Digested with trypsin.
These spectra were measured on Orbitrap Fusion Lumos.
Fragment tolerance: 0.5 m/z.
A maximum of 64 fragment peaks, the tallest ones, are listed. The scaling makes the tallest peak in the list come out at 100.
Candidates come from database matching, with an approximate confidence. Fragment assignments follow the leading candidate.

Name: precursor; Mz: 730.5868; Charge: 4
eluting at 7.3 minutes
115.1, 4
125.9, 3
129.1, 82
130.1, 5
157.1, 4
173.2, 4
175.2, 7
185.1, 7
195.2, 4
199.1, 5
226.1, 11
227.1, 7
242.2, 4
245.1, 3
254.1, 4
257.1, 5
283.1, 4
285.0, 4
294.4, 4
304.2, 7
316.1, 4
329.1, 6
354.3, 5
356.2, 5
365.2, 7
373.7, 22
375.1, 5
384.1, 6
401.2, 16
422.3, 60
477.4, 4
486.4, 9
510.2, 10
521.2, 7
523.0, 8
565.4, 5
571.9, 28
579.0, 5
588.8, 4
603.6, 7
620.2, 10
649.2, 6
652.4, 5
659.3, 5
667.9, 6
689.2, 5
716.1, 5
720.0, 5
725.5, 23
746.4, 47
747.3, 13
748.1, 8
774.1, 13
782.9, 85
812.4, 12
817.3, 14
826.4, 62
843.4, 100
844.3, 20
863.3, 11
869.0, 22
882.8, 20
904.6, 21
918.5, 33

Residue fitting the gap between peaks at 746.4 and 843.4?
Measured gap 97.0 versus residue mass 97.1: a match to proline (P).

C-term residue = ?
Arginine (R).

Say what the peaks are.
m/z 175.2: y1
m/z 521.2: y4
m/z 649.2: y5
m/z 746.4: y6
m/z 373.7: y6(2+)
m/z 843.4: y7
m/z 422.3: y7(2+)
m/z 486.4: y8(2+)
m/z 401.2: b3
m/z 863.3: b7
m/z 510.2: b8(2+)
m/z 782.9: b13(2+)
m/z 826.4: b14(2+)
m/z 882.8: b15(2+)
m/z 918.5: b16(2+)
m/z 157.1: y1-18
m/z 384.1: b3-17
m/z 774.1: b13-18(2+)
m/z 817.3: b14-18(2+)
m/z 129.1: a1
m/z 725.5: b12(2+) or b19(3+)
m/z 747.3: y6 13C
m/z 844.3: y7 13C

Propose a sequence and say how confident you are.
REDSMEDRGEEDDSLAIKPPQQMSR - very strong, 99%